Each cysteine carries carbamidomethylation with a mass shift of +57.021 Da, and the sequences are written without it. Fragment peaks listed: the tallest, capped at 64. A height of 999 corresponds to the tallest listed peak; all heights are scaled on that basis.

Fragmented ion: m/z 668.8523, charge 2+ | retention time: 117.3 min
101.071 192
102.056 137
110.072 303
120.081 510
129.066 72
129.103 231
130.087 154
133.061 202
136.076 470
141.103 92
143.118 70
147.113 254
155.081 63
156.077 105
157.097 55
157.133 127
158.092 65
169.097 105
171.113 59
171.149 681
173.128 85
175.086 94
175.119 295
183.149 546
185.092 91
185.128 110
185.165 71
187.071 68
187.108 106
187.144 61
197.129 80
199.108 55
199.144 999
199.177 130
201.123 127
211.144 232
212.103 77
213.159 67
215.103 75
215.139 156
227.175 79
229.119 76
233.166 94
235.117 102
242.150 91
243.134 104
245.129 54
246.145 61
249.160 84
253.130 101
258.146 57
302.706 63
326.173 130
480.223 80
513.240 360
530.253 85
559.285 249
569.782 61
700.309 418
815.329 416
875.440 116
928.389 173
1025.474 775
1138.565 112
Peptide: VVLPLDGYSSMR (99%)
PTMs: none
Formula: C59H97N15O18S
Monoisotopic mass: 1335.6857 Da
Error: +3.3 ppm
Explained intensity: 52%
Cleavages seen: 6 of 11
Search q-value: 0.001
From protein: DUF4476 domain-containing protein (CELE_R148.3, Q8ITY8)
Residues: 987-998
Peak identities:
| m/z | ion |
|---|---|
| 136.08 | imm Y |
| 158.09 | y1-NH3 |
| 171.15 | a2 |
| 175.12 | y1 |
| 183.15 | LP-CO internal |
| 185.17 | VL-CO internal |
| 199.14 | b2 |
| 201.12 | LD-CO internal |
| 211.14 | LP internal |
| 213.16 | VL internal |
| 229.12 | LD internal |
| 326.17 | PLD internal |
| 480.22 | y4 |
| 513.24 | y9++ |
| 569.78 | y10++ |
| 700.31 | y6 |
| 815.33 | y7 |
| 1025.47 | y9 |
| 1138.57 | y10 |

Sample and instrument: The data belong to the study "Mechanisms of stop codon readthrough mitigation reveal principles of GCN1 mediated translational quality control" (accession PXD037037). The study's record names Caenorhabditis elegans and Homo sapiens. Digested with trypsin. Spectra from Q Exactive HF, fragmentation method HCD.